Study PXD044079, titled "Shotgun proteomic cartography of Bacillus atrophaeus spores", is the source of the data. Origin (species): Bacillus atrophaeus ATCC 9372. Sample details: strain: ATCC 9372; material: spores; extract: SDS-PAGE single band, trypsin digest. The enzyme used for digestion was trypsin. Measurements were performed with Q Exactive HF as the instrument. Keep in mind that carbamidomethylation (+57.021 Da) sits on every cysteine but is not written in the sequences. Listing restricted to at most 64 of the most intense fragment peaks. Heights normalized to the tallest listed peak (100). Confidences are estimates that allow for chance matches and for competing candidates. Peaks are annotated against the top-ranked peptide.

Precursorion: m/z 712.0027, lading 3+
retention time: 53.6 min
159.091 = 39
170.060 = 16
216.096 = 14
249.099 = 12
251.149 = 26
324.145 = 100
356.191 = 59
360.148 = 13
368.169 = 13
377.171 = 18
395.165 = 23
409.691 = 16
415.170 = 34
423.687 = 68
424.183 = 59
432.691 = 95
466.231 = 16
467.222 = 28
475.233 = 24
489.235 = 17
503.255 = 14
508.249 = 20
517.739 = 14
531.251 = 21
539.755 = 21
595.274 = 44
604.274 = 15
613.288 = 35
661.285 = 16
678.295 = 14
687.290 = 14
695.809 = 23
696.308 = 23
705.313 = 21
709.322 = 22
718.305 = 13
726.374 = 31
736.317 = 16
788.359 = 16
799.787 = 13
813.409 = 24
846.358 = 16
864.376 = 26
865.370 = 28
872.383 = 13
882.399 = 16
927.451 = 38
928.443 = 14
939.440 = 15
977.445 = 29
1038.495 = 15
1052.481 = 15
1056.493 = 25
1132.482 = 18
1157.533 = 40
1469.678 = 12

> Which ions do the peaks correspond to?
356.191 → y3 +HIS
613.288 → y5 +EQ
726.374 → y6 +I
813.409 → y7 +S
927.451 → y8 +N
1056.493 → y9 +E
1157.533 → y10 +T
324.145 → b2 +WH
736.317 → b6
864.376 → b7 +Q
432.691 → b7^2
977.445 → b8 +I
489.235 → b8^2
539.755 → b9^2 +T
604.274 → b10^2 +E
467.222 → y4-NH3
595.274 → y5-H2O
1038.495 → y9-H2O
718.305 → b6-H2O
846.358 → b7-H2O
423.687 → b7-H2O^2
424.183 → b7-NH3^2
531.251 → b9-NH3^2
695.809 → b12-H2O^2
696.308 → b12-NH3^2
216.096 → int. SQ
251.149 → int. HI
395.165 → int. EQH
508.249 → int. IEQH
159.091 → imm(W)

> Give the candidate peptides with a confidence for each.
WHTSHSQITENSIEQHIS - high, 98%

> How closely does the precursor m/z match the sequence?
The expected m/z is 712.0031, making the error -0.6 ppm.

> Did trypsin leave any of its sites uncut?
None present.